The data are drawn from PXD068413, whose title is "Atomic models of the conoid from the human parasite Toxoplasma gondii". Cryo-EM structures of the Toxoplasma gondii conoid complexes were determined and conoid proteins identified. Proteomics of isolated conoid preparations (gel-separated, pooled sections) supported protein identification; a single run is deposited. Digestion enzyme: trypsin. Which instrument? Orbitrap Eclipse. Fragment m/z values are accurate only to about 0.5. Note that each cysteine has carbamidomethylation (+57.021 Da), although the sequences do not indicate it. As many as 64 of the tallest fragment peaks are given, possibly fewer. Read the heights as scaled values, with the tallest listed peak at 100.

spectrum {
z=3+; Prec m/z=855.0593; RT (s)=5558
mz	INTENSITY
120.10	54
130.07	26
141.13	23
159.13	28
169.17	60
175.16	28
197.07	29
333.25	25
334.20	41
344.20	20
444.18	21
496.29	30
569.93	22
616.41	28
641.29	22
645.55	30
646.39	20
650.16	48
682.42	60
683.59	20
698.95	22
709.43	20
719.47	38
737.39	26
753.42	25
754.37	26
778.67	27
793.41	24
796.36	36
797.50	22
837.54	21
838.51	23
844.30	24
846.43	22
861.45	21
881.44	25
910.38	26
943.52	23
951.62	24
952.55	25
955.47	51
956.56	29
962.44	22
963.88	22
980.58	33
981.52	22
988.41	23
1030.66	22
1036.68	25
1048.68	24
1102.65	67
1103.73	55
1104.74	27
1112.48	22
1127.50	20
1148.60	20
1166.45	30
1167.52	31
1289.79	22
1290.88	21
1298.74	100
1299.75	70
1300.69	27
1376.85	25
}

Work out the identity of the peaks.
  175.16 y1
  333.25 y3
  496.29 y4
  682.42 y5
  753.42 y6
  955.47 y8
  1102.65 y9
  1298.74 y11
  650.16 y11(2+)
  737.39 b6
  881.44 b8
  980.58 b9
  1166.45 b11
  861.45 y16-H2O(2+)
  962.44 b9-H2O
  846.43 b16-H2O(2+)
  120.10 immonium F
  159.13 immonium W
  683.59 y5 13C
  956.56 y8 13C
  981.52 b9 13C
  1103.73 y9 13C
  1299.75 y11 13C

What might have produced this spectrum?
YAEEDESGVADVPVFTTAWYSAR
Confidence: 0.99